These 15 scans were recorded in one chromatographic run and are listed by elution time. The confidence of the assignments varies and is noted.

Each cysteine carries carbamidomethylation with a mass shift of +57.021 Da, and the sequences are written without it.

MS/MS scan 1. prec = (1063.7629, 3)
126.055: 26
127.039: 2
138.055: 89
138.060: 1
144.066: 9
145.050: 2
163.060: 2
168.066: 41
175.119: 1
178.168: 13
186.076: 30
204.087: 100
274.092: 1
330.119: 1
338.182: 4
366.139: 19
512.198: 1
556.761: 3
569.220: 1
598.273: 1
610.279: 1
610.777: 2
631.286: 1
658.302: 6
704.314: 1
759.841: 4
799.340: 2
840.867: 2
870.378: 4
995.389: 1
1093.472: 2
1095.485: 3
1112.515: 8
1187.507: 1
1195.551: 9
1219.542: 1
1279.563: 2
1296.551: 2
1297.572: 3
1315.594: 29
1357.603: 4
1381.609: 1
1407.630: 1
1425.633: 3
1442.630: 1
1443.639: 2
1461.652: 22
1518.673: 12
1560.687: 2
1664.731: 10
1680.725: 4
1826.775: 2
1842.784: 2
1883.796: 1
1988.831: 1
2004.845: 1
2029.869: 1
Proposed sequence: KNASNMEYR plus an N-glycan near 2077 Da; its composition is open
Certainty: 90%
Alternatives: none
Peaks accounted for:
  175.12 y1
  338.18 y2
  799.34 y6
  870.38 y7
  138.06 ox HexNAc fragment
  144.07 ox HexNAc fragment
  168.07 ox HexNAc-2H2O
  186.08 ox HexNAc-H2O
  204.09 ox HexNAc
  366.14 ox HexHexNAc
  512.20 ox HexHexNAcFuc
  556.76 Y0²⁺
  658.30 Y1²⁺
  759.84 Y2²⁺
  840.87 Y3²⁺
  1112.52 Y0
  1315.59 Y1
  1461.65 Y1+Fuc
  1518.67 Y2
  1664.73 Y2+Fuc
  1680.73 Y3
  1842.78 Y4
  2004.85 Y5

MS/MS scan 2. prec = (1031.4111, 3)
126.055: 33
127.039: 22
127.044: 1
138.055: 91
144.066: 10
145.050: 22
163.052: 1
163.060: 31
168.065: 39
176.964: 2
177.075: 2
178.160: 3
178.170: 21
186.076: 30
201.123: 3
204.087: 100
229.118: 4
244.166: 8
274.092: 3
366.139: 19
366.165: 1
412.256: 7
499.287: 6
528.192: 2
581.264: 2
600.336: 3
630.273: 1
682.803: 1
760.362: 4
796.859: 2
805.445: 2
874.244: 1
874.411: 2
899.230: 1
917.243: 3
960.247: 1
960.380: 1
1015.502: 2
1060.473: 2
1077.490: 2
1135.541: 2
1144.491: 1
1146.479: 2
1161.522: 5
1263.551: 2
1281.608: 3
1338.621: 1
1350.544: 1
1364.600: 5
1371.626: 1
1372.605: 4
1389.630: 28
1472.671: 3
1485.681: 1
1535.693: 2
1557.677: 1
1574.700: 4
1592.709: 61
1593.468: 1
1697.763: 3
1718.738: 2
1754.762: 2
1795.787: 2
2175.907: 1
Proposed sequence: VETGEN(HexNAc2Hex8)CTSPAPK
Certainty: 90%
Alternatives: none
Bonds covered: 8 of 12
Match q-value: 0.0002
Residues the ladder does not order: V1-E2, G4-E5, P10-A11, P12-K13
Peaks accounted for:
  244.17 y2
  412.26 y4
  499.29 y5
  600.34 y6
  760.36 y7
  874.41 y8
  1060.47 y10
  1161.52 y11
  581.26 y11²⁺
  229.12 b2
  630.27 b6
  1146.48 b11
  1144.49 y11-NH3
  960.38 b9-H2O
  201.12 a2
  138.06 ox HexNAc fragment
  144.07 ox HexNAc fragment
  168.07 ox HexNAc-2H2O
  186.08 ox HexNAc-H2O
  204.09 ox HexNAc
  366.14 ox HexHexNAc
  528.19 ox Hex2HexNAc
  796.86 Y1²⁺
  1389.63 Y0
  1592.71 Y1
  1795.79 Y2

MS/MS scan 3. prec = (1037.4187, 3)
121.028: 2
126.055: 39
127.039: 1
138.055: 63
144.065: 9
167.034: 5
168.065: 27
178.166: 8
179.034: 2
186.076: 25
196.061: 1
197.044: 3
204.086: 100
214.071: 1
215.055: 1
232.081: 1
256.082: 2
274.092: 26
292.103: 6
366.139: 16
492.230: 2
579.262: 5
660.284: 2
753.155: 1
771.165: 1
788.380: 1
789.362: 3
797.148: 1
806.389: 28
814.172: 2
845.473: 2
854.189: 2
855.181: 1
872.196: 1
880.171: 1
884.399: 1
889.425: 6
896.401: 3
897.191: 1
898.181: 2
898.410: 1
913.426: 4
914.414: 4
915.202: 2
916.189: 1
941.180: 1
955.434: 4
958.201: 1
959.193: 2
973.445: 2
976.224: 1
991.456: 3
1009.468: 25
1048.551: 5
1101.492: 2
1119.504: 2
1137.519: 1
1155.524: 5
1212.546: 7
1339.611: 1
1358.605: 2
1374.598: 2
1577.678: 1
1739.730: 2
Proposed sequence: N(HexNAc6Hex4Fuc1NeuAc1)ISSEEK
Certainty: 90%
Alternatives: none
Bonds covered: 3 of 6
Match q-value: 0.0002
Residues the ladder does not order: N1-I2, S4-E6
Peaks accounted for:
  492.23 y4
  579.26 y5
  660.28 b6
  138.06 ox HexNAc fragment
  144.07 ox HexNAc fragment
  168.07 ox HexNAc-2H2O
  186.08 ox HexNAc-H2O
  204.09 ox HexNAc
  274.09 ox NeuAc-H2O
  292.10 ox NeuAc
  366.14 ox HexHexNAc
  806.39 Y0
  1009.47 Y1
  1155.52 Y1+Fuc
  1212.55 Y2
  1358.61 Y2+Fuc
  1374.60 Y3

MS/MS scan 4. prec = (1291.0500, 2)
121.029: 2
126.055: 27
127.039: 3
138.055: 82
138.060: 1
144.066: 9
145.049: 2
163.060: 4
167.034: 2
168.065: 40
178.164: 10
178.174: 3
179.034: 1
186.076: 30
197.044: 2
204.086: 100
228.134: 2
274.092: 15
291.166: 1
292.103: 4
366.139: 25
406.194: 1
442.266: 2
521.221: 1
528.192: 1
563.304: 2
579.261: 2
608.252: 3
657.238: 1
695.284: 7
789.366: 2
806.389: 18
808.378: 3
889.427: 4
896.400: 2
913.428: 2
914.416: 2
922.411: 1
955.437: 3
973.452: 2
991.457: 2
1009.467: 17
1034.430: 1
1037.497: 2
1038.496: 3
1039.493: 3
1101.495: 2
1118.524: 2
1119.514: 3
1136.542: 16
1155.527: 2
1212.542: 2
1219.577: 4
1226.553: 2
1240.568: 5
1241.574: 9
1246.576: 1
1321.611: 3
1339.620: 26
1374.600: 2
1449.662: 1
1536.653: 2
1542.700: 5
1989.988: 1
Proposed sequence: ITNISSDDSGK carrying about 1445 Da of N-glycan of unsettled composition
Certainty: 90%
Alternatives: none
Peaks accounted for:
  291.17 y3
  406.19 y4
  521.22 y5
  608.25 y6
  695.28 y7
  922.41 y9
  442.27 b4
  138.06 ox HexNAc fragment
  144.07 ox HexNAc fragment
  168.07 ox HexNAc-2H2O
  186.08 ox HexNAc-H2O
  204.09 ox HexNAc
  366.14 ox HexHexNAc
  528.19 ox Hex2HexNAc
  1136.54 Y0
  1339.62 Y1
  1542.70 Y2
  228.13 int(NI)

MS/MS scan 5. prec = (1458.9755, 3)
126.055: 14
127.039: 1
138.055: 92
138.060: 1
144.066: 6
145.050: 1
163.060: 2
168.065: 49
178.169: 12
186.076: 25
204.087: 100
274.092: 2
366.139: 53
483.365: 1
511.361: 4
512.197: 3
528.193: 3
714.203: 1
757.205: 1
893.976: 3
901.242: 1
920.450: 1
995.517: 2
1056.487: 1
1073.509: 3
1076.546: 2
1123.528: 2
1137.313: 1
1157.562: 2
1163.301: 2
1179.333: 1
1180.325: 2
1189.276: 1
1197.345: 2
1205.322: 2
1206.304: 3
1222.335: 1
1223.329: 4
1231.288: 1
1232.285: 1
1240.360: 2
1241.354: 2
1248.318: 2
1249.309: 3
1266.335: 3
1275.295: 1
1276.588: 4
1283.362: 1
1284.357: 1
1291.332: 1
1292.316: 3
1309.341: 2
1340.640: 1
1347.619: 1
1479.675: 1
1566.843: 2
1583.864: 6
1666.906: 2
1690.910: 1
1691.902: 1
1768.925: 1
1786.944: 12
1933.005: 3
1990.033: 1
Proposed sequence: no reliable match

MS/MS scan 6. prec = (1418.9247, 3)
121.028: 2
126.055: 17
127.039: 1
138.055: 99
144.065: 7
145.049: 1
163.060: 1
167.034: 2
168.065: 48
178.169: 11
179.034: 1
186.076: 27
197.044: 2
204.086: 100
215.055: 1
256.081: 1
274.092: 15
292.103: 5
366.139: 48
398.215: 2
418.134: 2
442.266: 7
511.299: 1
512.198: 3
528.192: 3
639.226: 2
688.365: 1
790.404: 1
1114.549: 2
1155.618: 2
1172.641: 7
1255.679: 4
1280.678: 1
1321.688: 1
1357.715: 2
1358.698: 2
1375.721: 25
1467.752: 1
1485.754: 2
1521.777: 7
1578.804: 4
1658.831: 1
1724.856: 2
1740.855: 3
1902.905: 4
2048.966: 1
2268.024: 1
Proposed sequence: LVN(HexNAc6Hex7Fuc1NeuAc2)STFLHNK picked at isotope +1
Certainty: 90%
Alternatives: none
Bonds covered: 2 of 9
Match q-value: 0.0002
Residues the ladder does not order: L1-F6, H8-K10
Peaks accounted for:
  398.22 y3
  511.30 y4
  138.06 ox HexNAc fragment
  144.07 ox HexNAc fragment
  168.07 ox HexNAc-2H2O
  186.08 ox HexNAc-H2O
  204.09 ox HexNAc
  274.09 ox NeuAc-H2O
  292.10 ox NeuAc
  366.14 ox HexHexNAc
  512.20 ox HexHexNAcFuc
  528.19 ox Hex2HexNAc
  688.37 Y1²⁺
  1172.64 Y0
  1375.72 Y1
  1521.78 Y1+Fuc
  1578.80 Y2
  1724.86 Y2+Fuc
  1740.86 Y3
  1902.91 Y4

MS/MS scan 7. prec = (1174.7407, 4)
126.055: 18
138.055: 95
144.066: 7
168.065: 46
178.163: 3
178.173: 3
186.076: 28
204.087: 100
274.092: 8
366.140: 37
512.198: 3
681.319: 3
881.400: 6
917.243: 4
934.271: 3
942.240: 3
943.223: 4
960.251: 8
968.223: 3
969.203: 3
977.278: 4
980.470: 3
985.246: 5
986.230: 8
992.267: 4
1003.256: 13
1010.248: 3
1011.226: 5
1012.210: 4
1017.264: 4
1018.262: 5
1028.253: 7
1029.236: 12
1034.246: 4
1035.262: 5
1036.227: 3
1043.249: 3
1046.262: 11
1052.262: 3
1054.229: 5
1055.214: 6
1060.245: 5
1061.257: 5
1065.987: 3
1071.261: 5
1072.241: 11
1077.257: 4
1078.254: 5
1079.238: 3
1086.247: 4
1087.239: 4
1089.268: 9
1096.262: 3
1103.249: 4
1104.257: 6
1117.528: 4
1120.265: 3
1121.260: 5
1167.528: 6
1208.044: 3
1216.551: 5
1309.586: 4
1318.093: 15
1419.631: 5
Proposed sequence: unidentified

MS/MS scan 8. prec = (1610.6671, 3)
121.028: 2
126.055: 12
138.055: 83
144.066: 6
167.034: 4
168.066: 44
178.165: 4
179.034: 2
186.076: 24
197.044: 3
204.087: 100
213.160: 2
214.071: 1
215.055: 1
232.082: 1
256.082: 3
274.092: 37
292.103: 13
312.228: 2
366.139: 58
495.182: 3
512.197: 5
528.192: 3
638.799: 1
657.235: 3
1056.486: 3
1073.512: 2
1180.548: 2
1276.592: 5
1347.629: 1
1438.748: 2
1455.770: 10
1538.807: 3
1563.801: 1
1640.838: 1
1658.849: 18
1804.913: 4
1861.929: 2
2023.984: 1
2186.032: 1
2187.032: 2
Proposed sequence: VLVAPPSEEAN(HexNAc6Hex7Fuc1NeuAc3)TTK picked at isotope +2
Certainty: 90%
Alternatives: none
Bonds covered: 3 of 13
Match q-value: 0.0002
Residues the ladder does not order: V1-L2, P5-K14
Peaks accounted for:
  1073.51 y10
  213.16 b2
  312.23 b3
  1056.49 y10-NH3
  138.06 ox HexNAc fragment
  144.07 ox HexNAc fragment
  168.07 ox HexNAc-2H2O
  186.08 ox HexNAc-H2O
  204.09 ox HexNAc
  274.09 ox NeuAc-H2O
  292.10 ox NeuAc
  366.14 ox HexHexNAc
  512.20 ox HexHexNAcFuc
  528.19 ox Hex2HexNAc
  657.24 ox HexHexNAcNeuAc
  1455.77 Y0
  1658.85 Y1
  1804.91 Y1+Fuc
  1861.93 Y2
  2023.98 Y3
  2186.03 Y4
  2187.03 Y4 13C

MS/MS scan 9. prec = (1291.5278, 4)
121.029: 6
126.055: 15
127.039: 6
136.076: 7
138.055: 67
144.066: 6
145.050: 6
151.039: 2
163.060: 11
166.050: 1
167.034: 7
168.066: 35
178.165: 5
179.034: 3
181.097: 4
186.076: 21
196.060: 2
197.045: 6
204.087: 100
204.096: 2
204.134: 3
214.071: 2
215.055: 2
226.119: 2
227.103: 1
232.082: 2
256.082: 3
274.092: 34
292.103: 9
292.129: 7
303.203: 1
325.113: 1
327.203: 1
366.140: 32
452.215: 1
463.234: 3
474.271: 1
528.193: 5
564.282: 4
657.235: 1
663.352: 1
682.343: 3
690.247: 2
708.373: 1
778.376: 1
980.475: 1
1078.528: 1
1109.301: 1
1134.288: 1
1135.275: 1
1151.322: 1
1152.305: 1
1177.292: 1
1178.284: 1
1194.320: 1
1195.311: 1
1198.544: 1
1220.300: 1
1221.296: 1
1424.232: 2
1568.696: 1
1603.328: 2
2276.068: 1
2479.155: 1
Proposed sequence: VINFYAGANQSMNVTCVGK carrying about 3090 Da of N-glycan of unsettled composition
Certainty: 90%
Alternatives: none
Peaks accounted for:
  204.13 y2
  303.20 y3
  463.23 y4
  564.28 y5
  663.35 y6
  327.20 b3
  474.27 b4
  708.37 b6
  1078.53 b10
  138.06 ox HexNAc fragment
  144.07 ox HexNAc fragment
  168.07 ox HexNAc-2H2O
  186.08 ox HexNAc-H2O
  204.09 ox HexNAc
  274.09 ox NeuAc-H2O
  292.10 ox NeuAc
  366.14 ox HexHexNAc
  528.19 ox Hex2HexNAc
  657.24 ox HexHexNAcNeuAc
  2276.07 Y1
  2479.16 Y2
  292.13 int(YAG)
  136.08 imm. Y

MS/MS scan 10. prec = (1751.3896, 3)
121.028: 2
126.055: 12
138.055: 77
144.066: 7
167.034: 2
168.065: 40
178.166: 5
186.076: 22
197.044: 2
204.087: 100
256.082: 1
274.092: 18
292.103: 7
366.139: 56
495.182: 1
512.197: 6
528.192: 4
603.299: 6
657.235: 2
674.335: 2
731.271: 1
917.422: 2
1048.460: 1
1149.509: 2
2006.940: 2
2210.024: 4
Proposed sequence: AVISMLNETMNEAPEETK plus an N-glycan near 3244 Da; its composition is open, taking the precursor as the M+1 isotope peak
Certainty: 90%
Alternatives: none
Peaks accounted for:
  603.30 y5
  674.34 y6
  917.42 y8
  1048.46 y9
  1149.51 y10
  138.06 ox HexNAc fragment
  144.07 ox HexNAc fragment
  168.07 ox HexNAc-2H2O
  186.08 ox HexNAc-H2O
  204.09 ox HexNAc
  274.09 ox NeuAc-H2O
  292.10 ox NeuAc
  366.14 ox HexHexNAc
  512.20 ox HexHexNAcFuc
  528.19 ox Hex2HexNAc
  657.24 ox HexHexNAcNeuAc
  2006.94 Y0
  2210.02 Y1

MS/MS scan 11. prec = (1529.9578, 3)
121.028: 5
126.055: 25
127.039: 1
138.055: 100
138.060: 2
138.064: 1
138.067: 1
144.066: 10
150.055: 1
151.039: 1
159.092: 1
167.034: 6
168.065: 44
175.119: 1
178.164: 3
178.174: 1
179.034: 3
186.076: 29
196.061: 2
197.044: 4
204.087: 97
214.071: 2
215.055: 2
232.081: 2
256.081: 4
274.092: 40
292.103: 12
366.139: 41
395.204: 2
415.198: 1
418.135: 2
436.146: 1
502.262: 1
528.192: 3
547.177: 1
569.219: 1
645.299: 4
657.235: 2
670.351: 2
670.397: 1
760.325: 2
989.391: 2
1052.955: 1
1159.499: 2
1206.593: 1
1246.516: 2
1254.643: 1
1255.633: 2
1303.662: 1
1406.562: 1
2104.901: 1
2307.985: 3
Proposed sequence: LDWLGNCSGLNDDSYGYR with an N-glycan of about 2483 Da, composition not settled
Certainty: 90%
Alternatives: none
Peaks accounted for:
  175.12 y1
  395.20 y3
  645.30 y5
  760.33 y6
  989.39 y8
  1159.50 y10
  1406.56 y12
  415.20 b3
  138.06 ox HexNAc fragment
  144.07 ox HexNAc fragment
  168.07 ox HexNAc-2H2O
  186.08 ox HexNAc-H2O
  204.09 ox HexNAc
  366.14 ox HexHexNAc
  528.19 ox Hex2HexNAc
  1052.96 Y0²⁺
  2104.90 Y0
  2307.99 Y1
  159.09 imm. W

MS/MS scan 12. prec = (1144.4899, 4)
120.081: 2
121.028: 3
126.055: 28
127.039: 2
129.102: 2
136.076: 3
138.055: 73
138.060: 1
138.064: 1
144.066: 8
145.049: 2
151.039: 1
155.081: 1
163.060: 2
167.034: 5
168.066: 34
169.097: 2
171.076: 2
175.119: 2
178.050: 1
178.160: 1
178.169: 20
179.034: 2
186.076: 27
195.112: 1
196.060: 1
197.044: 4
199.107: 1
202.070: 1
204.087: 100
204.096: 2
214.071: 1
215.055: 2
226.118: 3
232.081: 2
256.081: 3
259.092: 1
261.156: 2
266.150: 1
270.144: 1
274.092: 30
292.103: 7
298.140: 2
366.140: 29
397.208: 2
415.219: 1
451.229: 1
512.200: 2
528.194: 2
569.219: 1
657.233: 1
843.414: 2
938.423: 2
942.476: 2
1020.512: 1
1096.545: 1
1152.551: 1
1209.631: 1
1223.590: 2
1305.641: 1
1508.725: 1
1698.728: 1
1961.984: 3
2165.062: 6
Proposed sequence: DVTVIEGEVATISCQVNK plus an N-glycan near 2612 Da; its composition is open, taking the precursor as the M+1 isotope peak
Certainty: 90%
Alternatives: none
Peaks accounted for:
  261.16 y2
  1020.51 y9
  1305.64 y12
  415.22 b4
  843.41 b8
  942.48 b9
  129.10 y1-H2O
  298.14 b3-H2O
  397.21 b4-H2O
  1096.55 b11-H2O
  1209.63 b12-H2O
  138.06 ox HexNAc fragment
  144.07 ox HexNAc fragment
  168.07 ox HexNAc-2H2O
  186.08 ox HexNAc-H2O
  204.09 ox HexNAc
  274.09 ox NeuAc-H2O
  292.10 ox NeuAc
  366.14 ox HexHexNAc
  512.20 ox HexHexNAcFuc
  528.19 ox Hex2HexNAc
  657.23 ox HexHexNAcNeuAc
  1961.98 Y0
  2165.06 Y1

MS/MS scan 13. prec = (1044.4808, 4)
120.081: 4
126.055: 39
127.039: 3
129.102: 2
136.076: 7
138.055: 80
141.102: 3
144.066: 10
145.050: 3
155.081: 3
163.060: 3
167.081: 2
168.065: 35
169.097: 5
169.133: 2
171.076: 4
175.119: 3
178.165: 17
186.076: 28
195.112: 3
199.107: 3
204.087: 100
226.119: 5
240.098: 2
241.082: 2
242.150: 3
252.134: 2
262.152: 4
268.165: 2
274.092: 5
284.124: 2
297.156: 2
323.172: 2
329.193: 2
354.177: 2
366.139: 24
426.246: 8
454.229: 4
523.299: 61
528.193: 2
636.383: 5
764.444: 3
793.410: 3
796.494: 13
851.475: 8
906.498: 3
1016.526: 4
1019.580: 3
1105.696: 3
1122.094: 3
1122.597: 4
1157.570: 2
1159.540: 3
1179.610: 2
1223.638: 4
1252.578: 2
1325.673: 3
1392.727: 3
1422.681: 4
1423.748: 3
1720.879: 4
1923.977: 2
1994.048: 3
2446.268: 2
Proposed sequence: IGPGEPLELLCNVSGALPPPGR plus an N-glycan near 1931 Da; its composition is open, taking the precursor as the M+1 isotope peak
Certainty: 90%
Alternatives: none
Peaks accounted for:
  175.12 y1
  329.19 y3
  426.25 y4
  523.30 y5
  262.15 y5²⁺
  636.38 y6
  764.44 y8
  851.48 y9
  268.17 b3
  454.23 b5
  793.41 b8
  906.50 b9
  1019.58 b10
  1179.61 b11
  1392.73 b13
  1720.88 b17
  1994.05 b20-H2O
  138.06 ox HexNAc fragment
  144.07 ox HexNAc fragment
  168.07 ox HexNAc-2H2O
  186.08 ox HexNAc-H2O
  204.09 ox HexNAc
  366.14 ox HexHexNAc
  528.19 ox Hex2HexNAc
  1122.09 Y0²⁺
  1223.64 Y1²⁺
  2446.27 Y1
  155.08 int(GP)
  195.11 int(PP)
  242.15 int(GAL)
  252.13 int(PPG)
  284.12 int(PGE)
  1122.60 Y0²⁺ 13C

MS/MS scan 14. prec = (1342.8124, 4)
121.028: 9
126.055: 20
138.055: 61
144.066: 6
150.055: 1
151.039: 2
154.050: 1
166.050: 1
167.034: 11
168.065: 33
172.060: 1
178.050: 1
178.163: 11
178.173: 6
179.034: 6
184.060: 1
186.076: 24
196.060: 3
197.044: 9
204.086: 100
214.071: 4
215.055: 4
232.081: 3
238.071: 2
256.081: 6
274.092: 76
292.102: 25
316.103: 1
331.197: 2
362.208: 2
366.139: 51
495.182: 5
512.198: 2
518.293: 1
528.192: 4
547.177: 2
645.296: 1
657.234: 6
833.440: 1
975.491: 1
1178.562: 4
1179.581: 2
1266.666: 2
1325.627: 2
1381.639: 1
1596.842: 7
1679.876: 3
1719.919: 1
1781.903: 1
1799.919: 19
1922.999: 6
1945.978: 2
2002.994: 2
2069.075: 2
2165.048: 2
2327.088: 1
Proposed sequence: TLFLFPNQTGFPSK carrying about 3771 Da of N-glycan of unsettled composition
Certainty: 90%
Alternatives: none
Peaks accounted for:
  331.20 y3
  975.49 y9
  362.21 b3
  1266.67 b11
  138.06 ox HexNAc fragment
  144.07 ox HexNAc fragment
  168.07 ox HexNAc-2H2O
  186.08 ox HexNAc-H2O
  204.09 ox HexNAc
  274.09 ox NeuAc-H2O
  292.10 ox NeuAc
  366.14 ox HexHexNAc
  512.20 ox HexHexNAcFuc
  528.19 ox Hex2HexNAc
  657.23 ox HexHexNAcNeuAc
  1596.84 Y0
  1799.92 Y1
  1945.98 Y1+Fuc
  2002.99 Y2
  2165.05 Y3
  2327.09 Y4
  645.30 int(PNQTGF)

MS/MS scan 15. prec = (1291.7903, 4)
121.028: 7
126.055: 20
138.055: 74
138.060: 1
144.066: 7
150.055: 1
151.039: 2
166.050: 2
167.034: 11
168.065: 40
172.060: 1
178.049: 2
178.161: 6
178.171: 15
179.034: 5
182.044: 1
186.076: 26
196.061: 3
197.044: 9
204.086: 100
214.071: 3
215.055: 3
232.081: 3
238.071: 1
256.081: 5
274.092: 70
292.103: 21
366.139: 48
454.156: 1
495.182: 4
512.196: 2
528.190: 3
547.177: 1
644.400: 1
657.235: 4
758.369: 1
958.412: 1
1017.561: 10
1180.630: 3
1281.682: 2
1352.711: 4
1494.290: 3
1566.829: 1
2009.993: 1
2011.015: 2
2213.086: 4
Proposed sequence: EENATIATYPEFGVLDLK with an N-glycan of about 3153 Da, composition not settled, taking the precursor as the M+1 isotope peak
Certainty: 90%
Alternatives: none
Peaks accounted for:
  644.40 y6
  1017.56 y9
  1180.63 y10
  1281.68 y11
  1352.71 y12
  1566.83 y14
  138.06 ox HexNAc fragment
  144.07 ox HexNAc fragment
  168.07 ox HexNAc-2H2O
  186.08 ox HexNAc-H2O
  204.09 ox HexNAc
  274.09 ox NeuAc-H2O
  292.10 ox NeuAc
  366.14 ox HexHexNAc
  512.20 ox HexHexNAcFuc
  528.19 ox Hex2HexNAc
  657.24 ox HexHexNAcNeuAc
  2009.99 Y0
  2213.09 Y1

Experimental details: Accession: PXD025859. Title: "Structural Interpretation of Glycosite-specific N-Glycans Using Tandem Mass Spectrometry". Recorded for this sample: organism: Mus musculus; material: brain; treatment: untreated; extract: C18 desalting, MAX then HILIC glycopeptide enrichment. Digestion was done with trypsin. Data were collected with HCD fragmentation on Orbitrap Fusion Lumos.